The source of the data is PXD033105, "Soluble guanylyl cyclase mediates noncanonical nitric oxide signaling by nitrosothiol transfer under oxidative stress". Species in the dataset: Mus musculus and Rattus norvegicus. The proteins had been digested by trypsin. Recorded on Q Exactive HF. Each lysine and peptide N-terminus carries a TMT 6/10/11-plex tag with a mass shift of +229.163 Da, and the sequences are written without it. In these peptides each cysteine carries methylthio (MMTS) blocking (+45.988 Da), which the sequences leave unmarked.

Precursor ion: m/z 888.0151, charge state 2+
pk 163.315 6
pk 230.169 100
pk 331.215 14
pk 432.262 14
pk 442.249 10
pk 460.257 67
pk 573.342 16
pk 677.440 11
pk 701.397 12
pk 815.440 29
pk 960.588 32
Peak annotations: 677.44 = y(4)+ | 960.59 = y(7)+ +PSV | 331.22 = b(1)+ +T | 460.26 = b(2)+ +E | 573.34 = b(3)+ +I | 701.40 = b(4)+ +Q | 815.44 = b(5)+ +N | 442.25 = b(2)-H2O+ | 432.26 = a(2)+ | 230.17 = intact tag
Best match: TEIQNPSVTSKI (99%)
Chemical formula: C72[13C]8H137N17[15N]2O25
Calculated mass: 1774.0242 Da
Precursor mass error: -4.8 ppm
Matched intensity: 98%
Bond coverage: 6 of 11
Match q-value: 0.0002
Species: Rattus norvegicus
Order not shown by the fragments: P6-V8, T9-I12